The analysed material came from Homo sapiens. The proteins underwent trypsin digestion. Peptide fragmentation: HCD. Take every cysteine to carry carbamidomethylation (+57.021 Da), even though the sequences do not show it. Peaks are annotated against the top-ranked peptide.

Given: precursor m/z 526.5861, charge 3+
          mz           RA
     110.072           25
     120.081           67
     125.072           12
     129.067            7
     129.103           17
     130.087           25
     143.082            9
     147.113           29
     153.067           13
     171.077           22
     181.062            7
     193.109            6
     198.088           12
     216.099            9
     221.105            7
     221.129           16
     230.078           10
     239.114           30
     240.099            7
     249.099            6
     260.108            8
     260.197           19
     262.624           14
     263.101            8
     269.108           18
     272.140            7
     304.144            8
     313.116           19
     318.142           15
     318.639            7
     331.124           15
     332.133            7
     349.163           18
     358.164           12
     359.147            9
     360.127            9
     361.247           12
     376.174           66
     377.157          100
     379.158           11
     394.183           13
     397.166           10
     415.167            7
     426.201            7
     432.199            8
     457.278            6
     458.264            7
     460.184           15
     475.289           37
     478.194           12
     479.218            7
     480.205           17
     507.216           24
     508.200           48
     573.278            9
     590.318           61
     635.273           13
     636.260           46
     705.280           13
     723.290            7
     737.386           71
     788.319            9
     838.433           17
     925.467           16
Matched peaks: 147.113: y(1); 260.197: y(2); 361.247: y(3); 475.289: y(4); 590.318: y(5); 737.386: y(6); 838.433: y(7); 925.467: y(8); 394.183: b(3); 129.103: y(1)-H2O; 130.087: y(1)-NH3; 457.278: y(4)-H2O; 458.264: y(4)-NH3; 239.114: b(2)-H2O; 240.099: b(2)-NH3; 376.174: b(3)-H2O; 377.157: b(3)-NH3; 507.216: b(4)-H2O; 508.200: b(4)-NH3; 635.273: b(5)-H2O; 636.260: b(5)-NH3; 318.142: b(5)-H2O²⁺; 723.290: b(6)-NH3; 198.088: internal-QS-H2O; 216.099: internal-QS; 230.078: internal-DN; 260.108: internal-MQ; 269.108: internal-HM; 313.116: internal-DNT-H2O; 331.124: internal-DNT; 397.166: internal-QHM; 478.194: internal-TFDN; 110.072: H immonium; 120.081: F immonium
Best match: QQHMQSTFDNTIK
Match confidence: 0.99
PTMs: none
Calculated mass: 1576.7304 Da
Mass error: +3.8 ppm
Matched intensity: 74%
Cleavages seen: 9 of 12
From protein: UDP-glucuronosyltransferase 3A2 (UGT3A2, Q3SY77)
Protein positions: 214-226
Organism: Homo sapiens
Order not fixed by the main ion series: Q1-H3, M4-Q5